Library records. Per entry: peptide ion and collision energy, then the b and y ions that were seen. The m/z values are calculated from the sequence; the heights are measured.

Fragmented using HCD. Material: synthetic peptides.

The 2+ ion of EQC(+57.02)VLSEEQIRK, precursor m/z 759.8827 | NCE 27
147.113(3) [y_1]
258.108(21) [b_2]
303.214(17) [y_2]
416.298(6) [y_3]
418.139(24) [b_3]
501.783(4) [y_8++]
517.208(13) [b_4]
544.357(13) [y_4]
551.317(3) [y_9++]
630.292(9) [b_5]
631.332(38) [y_10++]
673.399(19) [y_5]
695.361(12) [y_11++]
717.324(2) [b_6]
802.442(22) [y_6]
846.366(1) [b_7]
889.474(100) [y_7]
1002.558(95) [y_8]
1101.626(30) [y_9]
1261.657(38) [y_10]
1372.653(4) [b_11]

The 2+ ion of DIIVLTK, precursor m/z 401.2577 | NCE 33
147.113(29) [y_1]
229.118(32) [b_2]
248.160(74) [y_2]
342.202(6) [b_3]
361.245(62) [y_3]
460.313(47) [y_4]
573.397(100) [y_5]

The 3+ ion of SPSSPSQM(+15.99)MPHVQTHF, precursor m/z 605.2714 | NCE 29
166.086(8) [y_1]
185.092(50) [b_2]
272.124(18) [b_3]
303.145(13) [y_2]
359.156(19) [b_4]
404.193(10) [y_3]
532.251(13) [y_4]
572.257(8) [y_9++]
631.320(6) [y_5]
636.287(12) [y_10++]
679.803(9) [y_11++]
728.329(100) [y_12++]
771.845(25) [y_13++]
815.361(27) [y_14++]
865.432(38) [y_7]
996.472(8) [y_8]
1143.507(9) [y_9]

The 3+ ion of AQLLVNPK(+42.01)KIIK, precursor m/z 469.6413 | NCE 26
147.113(6) [y_1]
200.103(38) [b_2]
260.197(3) [y_2]
313.187(6) [b_3]
373.281(1) [y_3]
384.771(11) [y_6++]
426.271(1) [b_4]
441.792(17) [y_7++]
491.326(20) [y_8++]
501.376(2) [y_4]
547.868(35) [y_9++]
604.410(100) [y_10++]
668.440(4) [y_11++]
671.481(1) [y_5]
768.534(26) [y_6]
882.577(18) [y_7]
981.646(10) [y_8]

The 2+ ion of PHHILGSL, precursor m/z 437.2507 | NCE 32
110.071(18) [imm. H]
132.102(100) [y_1]
219.134(34) [y_2]
235.119(52) [b_2]
243.135(6) [b_4++]
276.155(5) [y_3]
299.677(5) [b_5++]
328.187(12) [b_6++]
371.703(8) [b_7++]
372.178(65) [b_3]
389.239(2) [y_4]
485.262(35) [b_4]
598.346(13) [b_5]
639.382(4) [y_6]
655.367(16) [b_6]
742.399(12) [b_7]
776.441(4) [y_7]

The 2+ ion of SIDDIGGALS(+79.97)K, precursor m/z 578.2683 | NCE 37
147.113(48) [y_1]
201.123(100) [b_2]
314.111(14) [y_2]
316.150(24) [b_3]
431.177(31) [b_4]
612.275(28) [y_6]
725.359(12) [y_7]
955.413(11) [y_9]